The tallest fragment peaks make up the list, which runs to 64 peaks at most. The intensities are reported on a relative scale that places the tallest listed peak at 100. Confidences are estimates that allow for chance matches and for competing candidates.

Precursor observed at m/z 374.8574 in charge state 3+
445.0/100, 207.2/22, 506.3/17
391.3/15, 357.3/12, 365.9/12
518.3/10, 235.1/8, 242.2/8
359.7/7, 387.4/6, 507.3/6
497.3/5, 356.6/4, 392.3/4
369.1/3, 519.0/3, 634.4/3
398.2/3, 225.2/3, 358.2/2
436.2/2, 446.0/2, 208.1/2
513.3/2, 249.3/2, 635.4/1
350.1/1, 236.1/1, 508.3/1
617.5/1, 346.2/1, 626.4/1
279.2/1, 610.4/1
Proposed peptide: SFDYIVNHK
ID confidence: 0.99
Runners-up: n/a
Modified residues: none | Elemental formula: C52H75N13O15 | Calculated mass: 1121.5506 Da | Precursor error: -0.2 ppm | Matched intensity: 56% | Cleavages seen: 5 of 8 | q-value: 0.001 | Species: Butyrivibrio fibrisolvens | Order not fixed by the main ion series: Y4-I5, N7-K9
Fragment ions:
* 207.2 = a(2)
* 235.1 = b(2)
* 387.4 = y(6)^2
* 398.2 = y(3)
* 445.0 = y(7)^2
* 497.3 = y(4)
* 518.3 = y(8)^2

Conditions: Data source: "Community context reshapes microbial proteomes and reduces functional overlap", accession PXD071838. The proteins had been digested by trypsin. Spectra were acquired by CID fragmentation. Expect fragment mass errors of up to 0.5 m/z.